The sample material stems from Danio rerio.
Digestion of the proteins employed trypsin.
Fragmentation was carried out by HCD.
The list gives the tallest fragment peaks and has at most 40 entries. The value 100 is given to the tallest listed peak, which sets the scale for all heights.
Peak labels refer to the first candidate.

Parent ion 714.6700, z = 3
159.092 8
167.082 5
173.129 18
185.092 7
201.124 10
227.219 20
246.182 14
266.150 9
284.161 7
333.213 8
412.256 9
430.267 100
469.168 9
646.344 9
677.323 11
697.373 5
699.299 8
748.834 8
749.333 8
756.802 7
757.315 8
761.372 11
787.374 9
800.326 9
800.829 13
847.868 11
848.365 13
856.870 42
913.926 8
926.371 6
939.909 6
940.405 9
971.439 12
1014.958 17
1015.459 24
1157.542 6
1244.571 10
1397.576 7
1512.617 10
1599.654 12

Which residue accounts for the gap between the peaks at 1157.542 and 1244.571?
For a gap of 87.029, the match is serine (S), with residue mass 87.032.

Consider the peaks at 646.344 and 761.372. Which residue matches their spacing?
The residue matching the gap of 115.028 is aspartate (D), residue mass 115.027.

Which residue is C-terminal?
Lysine, i.e. K.

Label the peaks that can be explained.
imm W	159.092
int PS-H2O	167.082
a2	173.129
int PS	185.092
b2	201.124
y2	246.182
int PSV-H2O	266.150
int PSV	284.161
y3	333.213
y4-H2O	412.256
y4	430.267
int HDTD	469.168
y6	646.344
b12++	748.834
b12++ M+1	749.333
y7	761.372
b6	787.374
b14-H2O++	847.868
b14-NH3++	848.365
b14++	856.870
y15++	913.926
b16-H2O++	939.909
b16-NH3++	940.405
y16++	971.439
y17++	1014.958
y17++ M+1	1015.459
b9	1157.542
b10	1244.571

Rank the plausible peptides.
LSDWERPWSSHDTDPSVK
Confidence: 0.99

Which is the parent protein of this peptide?
Cytoplasmic polyadenylation element-binding protein 1 (cpeb1, Q9YGX5), residues 103 to 120 (shared; other genes: 1).